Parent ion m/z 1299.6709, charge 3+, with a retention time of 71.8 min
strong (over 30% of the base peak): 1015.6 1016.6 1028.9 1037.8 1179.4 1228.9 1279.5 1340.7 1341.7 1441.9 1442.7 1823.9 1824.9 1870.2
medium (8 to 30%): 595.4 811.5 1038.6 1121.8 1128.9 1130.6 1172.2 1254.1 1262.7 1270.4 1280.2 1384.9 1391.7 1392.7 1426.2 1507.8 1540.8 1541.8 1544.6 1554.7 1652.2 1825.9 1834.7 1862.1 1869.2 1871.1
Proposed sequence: (+304.21)-YESSLYSQEYSK(+304.21)PADVTPLN(+0.98)GFSEGSK(+304.21)
Estimated confidence: good, 95%
Theoretical neutral mass: 3895.9825 Da | Precursor error: +2.1 ppm | Bonds covered: 15 of 26 | Protein match: Microtubule-associated protein 1B (MAP1B, P46821) | Location: 1165-1191 | Taxon: Homo sapiens | Precursor neutral mass: 3895.991 Da | Residues the ladder does not order: Y1-L5, S7-Q8, P13-A14, P18-L19, G21-F22, S23-E24, G25-K27
Peak labels: 595.4 -> y(3), 811.5 -> y(5), 1015.6 -> y(7), 1130.6 -> y(8), 1340.7 -> y(10), 1540.8 -> y(12), 1823.9 -> y(15), 1128.9 -> y(16)^2, 1172.2 -> y(17)^2, 1254.1 -> y(18)^2, 1426.2 -> y(21)^2, 1507.8 -> y(22)^2, 1262.7 -> b(8), 1391.7 -> b(9), 1554.7 -> b(10), 1037.8 -> b(12)^2, 1121.8 -> b(14)^2, 1179.4 -> b(15)^2, 1228.9 -> b(16)^2, 1279.5 -> b(17)^2, 1441.9 -> b(20)^2, 1652.2 -> b(24)^2, 1270.4 -> b(17)-18^2, 1016.6 -> y(7) isotope, 1341.7 -> y(10) isotope, 1392.7 -> b(9) isotope, 1541.8 -> y(12) isotope, 1824.9 -> y(15) isotope

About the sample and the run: Taxon: Homo sapiens. Sample details: strain: neuroblastoma cell line expressing inducible ALK-BirA*; material: cells; extract: streptavidin pull-down of biotinylated proteins. The peptides come from proteins digested with trypsin. For these measurements the instrument was Orbitrap Fusion Lumos and fragmentation was done by CID. Fragment tolerance: 0.5 m/z.